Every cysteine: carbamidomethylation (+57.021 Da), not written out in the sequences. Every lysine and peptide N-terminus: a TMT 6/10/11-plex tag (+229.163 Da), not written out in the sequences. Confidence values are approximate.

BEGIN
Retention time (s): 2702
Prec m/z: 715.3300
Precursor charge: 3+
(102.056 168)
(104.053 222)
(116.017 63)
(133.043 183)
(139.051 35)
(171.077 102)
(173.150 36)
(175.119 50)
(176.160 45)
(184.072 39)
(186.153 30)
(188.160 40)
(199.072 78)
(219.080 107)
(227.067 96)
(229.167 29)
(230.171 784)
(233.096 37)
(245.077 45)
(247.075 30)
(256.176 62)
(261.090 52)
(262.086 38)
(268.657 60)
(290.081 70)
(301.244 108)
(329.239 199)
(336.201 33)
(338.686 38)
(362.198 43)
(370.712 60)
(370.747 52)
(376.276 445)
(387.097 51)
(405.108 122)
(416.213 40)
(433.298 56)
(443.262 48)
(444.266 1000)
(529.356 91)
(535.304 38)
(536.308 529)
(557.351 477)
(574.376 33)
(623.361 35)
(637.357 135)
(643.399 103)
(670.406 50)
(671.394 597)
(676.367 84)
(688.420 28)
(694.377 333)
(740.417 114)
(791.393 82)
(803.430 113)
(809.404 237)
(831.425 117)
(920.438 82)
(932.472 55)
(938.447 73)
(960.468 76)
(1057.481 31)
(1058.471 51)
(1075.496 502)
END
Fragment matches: 376.276 -> y1, 536.308 -> y2, 268.657 -> y2 2+, 637.357 -> y3, 694.377 -> y4, 809.404 -> y5, 938.447 -> y6, 329.239 -> b1, 444.266 -> b2, 557.351 -> b3, 671.394 -> b4, 831.425 -> b5, 960.468 -> b6, 1075.496 -> b7, 676.367 -> y4-H2O, 338.686 -> y4-H2O 2+, 791.393 -> y5-H2O, 920.438 -> y6-H2O, 1057.481 -> b7-H2O, 1058.471 -> b7-NH3, 301.244 -> a1, 529.356 -> a3, 643.399 -> a4, 803.430 -> a5, 932.472 -> a6, 219.080 -> int(DM-CO), 227.067 -> int(ED-H2O), 233.096 -> int(ME-CO), 245.077 -> int(ED), 247.075 -> int(DM), 261.090 -> int(ME), 262.086 -> int(TC), 290.081 -> int(CE), 387.097 -> int(CED-H2O), 405.108 -> int(CED), 102.056 -> imm E, 104.053 -> imm M, 133.043 -> imm C(cam), 230.171 -> whole tag
Peptide: VDINCEDMEDGTCK, 99%
Molecular formula: C80[13C]8H144N20[15N]2O33S3
Theoretical neutral mass: 2142.9637 Da
Precursor mass error: +2.1 ppm
Share of listed intensity explained: 86%
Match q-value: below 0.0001
Observed mass: 2142.968 Da

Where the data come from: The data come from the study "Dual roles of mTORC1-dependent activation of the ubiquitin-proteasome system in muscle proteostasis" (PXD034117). In terms of species, the sample is from Mus musculus. Recorded for this sample: material: skeletal muscle. Proteins were proteolysed with trypsin. Source instrument: Q Exactive HF.